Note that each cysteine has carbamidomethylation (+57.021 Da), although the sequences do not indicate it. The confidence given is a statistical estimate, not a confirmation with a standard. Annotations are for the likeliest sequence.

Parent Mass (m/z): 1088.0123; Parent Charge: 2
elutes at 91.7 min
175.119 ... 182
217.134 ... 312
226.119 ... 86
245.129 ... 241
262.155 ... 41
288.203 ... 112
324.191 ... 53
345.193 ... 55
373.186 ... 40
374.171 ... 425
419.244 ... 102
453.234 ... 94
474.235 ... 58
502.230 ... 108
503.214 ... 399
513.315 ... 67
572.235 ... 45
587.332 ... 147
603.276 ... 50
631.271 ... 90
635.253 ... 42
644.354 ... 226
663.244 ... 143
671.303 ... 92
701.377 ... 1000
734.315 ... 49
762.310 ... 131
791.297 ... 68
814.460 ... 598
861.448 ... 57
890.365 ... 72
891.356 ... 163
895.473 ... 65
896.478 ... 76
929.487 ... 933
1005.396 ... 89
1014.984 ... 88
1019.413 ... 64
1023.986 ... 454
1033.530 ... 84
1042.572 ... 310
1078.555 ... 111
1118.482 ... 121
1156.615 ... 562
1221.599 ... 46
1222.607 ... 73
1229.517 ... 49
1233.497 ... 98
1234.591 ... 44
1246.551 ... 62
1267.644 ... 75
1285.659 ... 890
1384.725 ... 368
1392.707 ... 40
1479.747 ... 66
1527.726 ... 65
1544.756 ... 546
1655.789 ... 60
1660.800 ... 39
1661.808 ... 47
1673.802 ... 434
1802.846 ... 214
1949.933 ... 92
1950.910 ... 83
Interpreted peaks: 175.119: y1 | 217.134: int. PF-CO | 226.119: b3 | 245.129: int. PF | 288.203: y2 | 345.193: a4 | 373.186: b4 | 374.171: int. PFE | 419.244: y3 | 474.235: a5 | 502.230: b5 | 503.214: int. PFEE | 587.332: y5 | 603.276: a6 | 631.271: b6 | 644.354: y6 | 663.244: int. PFEEC | 701.377: y7 | 762.310: int. PFEECV | 791.297: b7 | 814.460: y8 | 890.365: b8 | 929.487: y9 | 1014.984: y18-H2O²⁺ | 1019.413: b9 | 1023.986: y18²⁺ | 1042.572: y10 | 1156.615: y11 | 1229.517: b11-NH3 | 1246.551: b11 | 1267.644: y12-H2O | 1285.659: y12 | 1384.725: y13 | 1527.726: y14-NH3 | 1544.756: y14 | 1655.789: y15-H2O | 1673.802: y15 | 1802.846: y16
Top candidate: GAPFEECVENIDIGGPAMIR
Confidence in the match: 0.99
Mods: only the fixed ones; Precursor mass error: -1.6 ppm; Intensity explained: 84%; Bonds covered: 17 of 19; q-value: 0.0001; From protein: Bifunctional purine biosynthesis protein PurH (purH, A0ABX6ELY2); Location: 118-137

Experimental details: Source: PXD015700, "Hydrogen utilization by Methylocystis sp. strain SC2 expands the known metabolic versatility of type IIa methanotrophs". Sampled organism(s): Methylocystis hydrogenophila. Conditions of this sample: strain: SC2; material: cells. Cleavage enzyme: trypsin. Analysis was carried out on Q Exactive.